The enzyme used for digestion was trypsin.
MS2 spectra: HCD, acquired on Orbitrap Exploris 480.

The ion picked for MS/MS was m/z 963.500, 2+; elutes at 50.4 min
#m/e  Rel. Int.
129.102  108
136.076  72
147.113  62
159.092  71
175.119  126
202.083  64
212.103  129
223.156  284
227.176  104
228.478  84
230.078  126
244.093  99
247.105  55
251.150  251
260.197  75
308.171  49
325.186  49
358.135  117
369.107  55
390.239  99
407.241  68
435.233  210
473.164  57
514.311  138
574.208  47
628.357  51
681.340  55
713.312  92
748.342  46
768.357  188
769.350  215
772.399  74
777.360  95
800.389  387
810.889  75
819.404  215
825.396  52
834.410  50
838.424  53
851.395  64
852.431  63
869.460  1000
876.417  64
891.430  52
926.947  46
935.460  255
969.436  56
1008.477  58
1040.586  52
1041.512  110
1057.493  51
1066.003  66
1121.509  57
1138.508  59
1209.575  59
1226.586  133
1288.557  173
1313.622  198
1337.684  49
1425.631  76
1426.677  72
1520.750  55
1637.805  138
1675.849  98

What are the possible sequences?
HIGVGMYQHDVSQTLLK (99%)

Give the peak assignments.
129.102 y1-18, 136.076 imm(Y), 147.113 y1, 223.156 a2, 251.150 b2, 260.197 y2, 308.171 b3, 407.241 b4, 768.357 b14-18(2+), 777.360 b14(2+), 825.396 b15-17(2+), 838.424 y15(2+), 1138.508 b10, 1675.849 y15
Likely also present: NDQDTWDYTNPNLSGQGDPGSNPNKR, 3+, precursor 964.09. Ions: 175.119 y1, 230.078 b2, 358.135 b3, 473.164 b4, 514.311 y4, 574.208 b5, 628.357 y5, 869.460 y8, 1041.512 y10, 1226.586 y12, 1313.622 y13, 1637.805 y16